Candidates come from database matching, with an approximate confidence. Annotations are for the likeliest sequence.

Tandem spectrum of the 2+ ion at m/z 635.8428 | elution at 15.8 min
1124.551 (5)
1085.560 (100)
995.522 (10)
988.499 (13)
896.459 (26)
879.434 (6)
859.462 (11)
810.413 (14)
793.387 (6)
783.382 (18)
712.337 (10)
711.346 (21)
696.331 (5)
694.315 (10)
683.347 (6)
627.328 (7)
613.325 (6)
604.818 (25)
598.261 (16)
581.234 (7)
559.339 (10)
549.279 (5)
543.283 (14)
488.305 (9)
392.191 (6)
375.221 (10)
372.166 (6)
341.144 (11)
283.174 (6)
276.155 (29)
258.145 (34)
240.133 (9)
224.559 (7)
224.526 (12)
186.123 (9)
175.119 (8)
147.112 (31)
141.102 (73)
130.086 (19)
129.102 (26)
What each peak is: 147.11 y(1) | 276.16 y(2) | 375.22 y(3) | 488.31 y(4) | 559.34 y(5) | 859.46 y(7) | 988.50 y(8) | 1085.56 y(9) | 543.28 y(9)++ | 186.12 b(1) | 283.17 b(2) | 712.34 b(5) | 783.38 b(6) | 392.19 b(6)++ | 896.46 b(7) | 995.52 b(8) | 129.10 y(1)-H2O | 130.09 y(1)-NH3 | 258.15 y(2)-H2O | 879.43 b(7)-NH3 | 627.33 precursor-NH3++ | 341.14 internal PEN | 372.17 internal NWA | 598.26 internal PENWA | 711.35 internal PENWAL
Match: (cam)-KPENWALVEK - moderate, 65% / K(cam)PENWALVEK - very low, 25%
The site of the modification is ambiguous.

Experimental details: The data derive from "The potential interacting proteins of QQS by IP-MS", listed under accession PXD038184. The sample comes from Arabidopsis thaliana. Experimental condition: material: anthers; time: flower stage 12-15; extract: immunoprecipitate. The peptides come from proteins digested with trypsin. Setup: LTQ, HCD.